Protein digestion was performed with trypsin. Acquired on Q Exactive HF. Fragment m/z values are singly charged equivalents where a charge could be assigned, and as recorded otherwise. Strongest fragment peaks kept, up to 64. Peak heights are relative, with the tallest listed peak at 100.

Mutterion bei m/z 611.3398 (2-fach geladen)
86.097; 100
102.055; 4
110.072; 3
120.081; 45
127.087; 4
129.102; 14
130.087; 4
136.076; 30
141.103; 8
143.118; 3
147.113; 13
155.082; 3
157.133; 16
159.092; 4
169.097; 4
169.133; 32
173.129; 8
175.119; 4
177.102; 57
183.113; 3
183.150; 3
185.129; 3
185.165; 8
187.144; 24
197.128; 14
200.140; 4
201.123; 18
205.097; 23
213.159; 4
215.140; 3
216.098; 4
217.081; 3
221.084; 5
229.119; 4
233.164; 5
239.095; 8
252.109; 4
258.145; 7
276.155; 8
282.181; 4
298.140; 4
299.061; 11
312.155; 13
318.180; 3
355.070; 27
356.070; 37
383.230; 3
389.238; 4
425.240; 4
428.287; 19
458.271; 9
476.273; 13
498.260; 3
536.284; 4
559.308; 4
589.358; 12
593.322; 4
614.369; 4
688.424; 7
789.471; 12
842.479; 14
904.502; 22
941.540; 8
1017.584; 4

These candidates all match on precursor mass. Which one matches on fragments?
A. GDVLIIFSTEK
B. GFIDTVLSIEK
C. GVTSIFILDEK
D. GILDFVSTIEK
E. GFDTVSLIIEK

The answer is B, GFIDTVLSIEK. A count of matched b and y ions gives 2 for A, 11 for B, 3 for C, 3 for D and 5 for E.

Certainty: very strong, 99%
Annotation:
y(1) +K 147.113
y(2) +E 276.155
y(3) +I 389.238
y(4) +S 476.273
y(5) +L 589.358
y(6) +V 688.424
y(7) +T 789.471
y(8) +D 904.502
y(9) +I 1017.584
b(2) +GF 205.097
b(3) +I 318.180
y(1)-H2O 129.102
y(1)-NH3 130.087
y(2)-H2O 258.145
a(2) 177.102
int. TV-CO 173.129
int. TV-H2O 183.113
int. VL-CO 185.165
int. TV 201.123
int. VL 213.159
int. DT 217.081
int. ID 229.119
L/I immonium 86.097
E immonium 102.055
F immonium 120.081